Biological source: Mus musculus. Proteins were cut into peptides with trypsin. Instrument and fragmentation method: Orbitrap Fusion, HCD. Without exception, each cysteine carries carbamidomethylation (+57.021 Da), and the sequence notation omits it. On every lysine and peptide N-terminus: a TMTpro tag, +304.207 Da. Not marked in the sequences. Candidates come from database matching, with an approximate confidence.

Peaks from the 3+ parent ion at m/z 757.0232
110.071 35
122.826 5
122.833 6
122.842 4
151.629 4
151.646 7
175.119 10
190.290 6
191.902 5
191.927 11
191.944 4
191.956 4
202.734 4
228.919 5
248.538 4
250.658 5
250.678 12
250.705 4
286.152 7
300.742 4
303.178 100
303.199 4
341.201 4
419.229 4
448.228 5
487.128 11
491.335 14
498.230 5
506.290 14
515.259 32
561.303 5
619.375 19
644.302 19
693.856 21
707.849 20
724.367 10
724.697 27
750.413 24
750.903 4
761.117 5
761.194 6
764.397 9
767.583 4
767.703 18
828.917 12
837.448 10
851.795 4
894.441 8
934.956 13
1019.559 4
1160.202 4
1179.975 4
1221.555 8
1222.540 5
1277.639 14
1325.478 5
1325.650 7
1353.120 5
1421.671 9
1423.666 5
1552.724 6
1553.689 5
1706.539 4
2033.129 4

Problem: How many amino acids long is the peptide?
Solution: Number of residues: 16.

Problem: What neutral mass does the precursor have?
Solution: Result 2268.048 Da; calc: (m/z − 1.00728) × 3.

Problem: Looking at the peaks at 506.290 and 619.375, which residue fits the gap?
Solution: The gap equals 113.085 and corresponds to leucine or isoleucine (L/I), which has a residue mass of 113.084.

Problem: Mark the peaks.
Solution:
mz,ion
175.119,y1 +R
303.178,y2 +Q
515.259,y4 +PD
644.302,y5 +E
894.441,y7 +HL
506.290,b2 +NS
619.375,b3 +L
750.413,b4 +M
837.448,b5 +S
286.152,y2-NH3
498.230,y4-NH3
1221.555,y10-H3PO4
1421.671,y12-H3PO4
1552.724,y13-H3PO4
1019.559,b7-H3PO4
1277.639,b9-H3PO4
707.849,b10-H3PO4 2+
764.397,b11-H3PO4 2+
828.917,b12-H3PO4 2+
934.956,b14-H3PO4 2+
724.367,prec-H3PO4 3+
110.071,imm. H

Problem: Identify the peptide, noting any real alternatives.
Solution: {"NSLMSLS(+79.97)EEHLEPDQR": 0.99}

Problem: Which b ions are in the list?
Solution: b2, b3, b4 and b5.

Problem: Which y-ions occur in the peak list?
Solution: y1, y2, y4, y5 and y7.

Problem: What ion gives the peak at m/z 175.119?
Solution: The peak at m/z 175.119 belongs to y1, i.e. the last residue (R), charge 1+.

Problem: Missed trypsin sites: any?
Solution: No.